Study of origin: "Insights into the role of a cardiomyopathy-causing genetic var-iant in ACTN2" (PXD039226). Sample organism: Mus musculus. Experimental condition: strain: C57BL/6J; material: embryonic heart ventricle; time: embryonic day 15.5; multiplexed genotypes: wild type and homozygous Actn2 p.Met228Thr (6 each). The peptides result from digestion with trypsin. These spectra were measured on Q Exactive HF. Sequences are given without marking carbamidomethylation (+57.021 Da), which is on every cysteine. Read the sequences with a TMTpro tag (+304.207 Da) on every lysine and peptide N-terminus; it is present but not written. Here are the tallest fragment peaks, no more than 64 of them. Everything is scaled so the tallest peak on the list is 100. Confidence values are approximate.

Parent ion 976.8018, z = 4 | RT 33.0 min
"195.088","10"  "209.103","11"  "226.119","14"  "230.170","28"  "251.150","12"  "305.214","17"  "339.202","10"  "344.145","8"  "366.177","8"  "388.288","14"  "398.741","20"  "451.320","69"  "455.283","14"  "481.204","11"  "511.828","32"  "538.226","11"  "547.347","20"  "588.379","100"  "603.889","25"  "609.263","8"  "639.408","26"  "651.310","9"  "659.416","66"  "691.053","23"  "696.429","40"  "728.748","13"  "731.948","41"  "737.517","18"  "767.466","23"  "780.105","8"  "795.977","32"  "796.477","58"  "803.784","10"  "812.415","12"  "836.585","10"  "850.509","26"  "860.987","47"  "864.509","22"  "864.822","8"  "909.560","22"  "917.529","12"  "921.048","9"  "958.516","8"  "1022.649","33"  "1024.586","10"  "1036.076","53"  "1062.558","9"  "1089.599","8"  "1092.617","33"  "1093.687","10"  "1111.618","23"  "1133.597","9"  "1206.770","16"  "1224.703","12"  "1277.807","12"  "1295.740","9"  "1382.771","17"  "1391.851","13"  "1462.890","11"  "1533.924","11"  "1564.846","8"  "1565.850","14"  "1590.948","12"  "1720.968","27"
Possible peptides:
  KVADALANAAGHLDDLPGALSALSDLHAHK [99%]
PTMs: only the fixed ones
Mass error: -0.2 ppm
Intensity explained: 87%
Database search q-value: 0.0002
Order not fixed by the main ion series: A3-D4, P17-G18
Marked peaks:
588.379: y(2)
451.320: y(1)
659.416: y(3)
796.477: y(4)
1036.076: b(15)^2
860.987: y(14)^2
731.948: b(9)^2
696.429: b(8)^2
1022.649: b(4)
1092.617: b(16)^2
795.977: b(11)^2
511.828: b(4)^2
1720.968: y(14)
639.408: b(7)^2
603.889: b(6)^2
1111.618: y(7)
691.053: b(15)^3
767.466: b(10)^2
909.560: y(5)
864.509: b(12)^2
398.741: y(4)^2
547.347: b(5)^2
737.517: b(1)
305.214: intact tag
1382.771: y(10)
1206.770: b(6)
455.283: y(5)^2
226.119: internal PGA
1391.851: b(8)
728.748: b(16)^3
1590.948: b(11)
251.150: internal HL
917.529: y(15)^2
1224.703: y(8)
1277.807: b(7)
209.103: internal HA
1462.890: b(9)
1533.924: b(10)
481.204: internal HLDD
1093.687: b(5)
195.088: internal GH
803.784: b(19)^3
836.585: b(2)
339.202: internal LPGA
1024.586: y(6)
1295.740: y(9)
921.048: b(13)^2
366.177: internal HLD
344.145: internal LDD
780.105: b(18)^3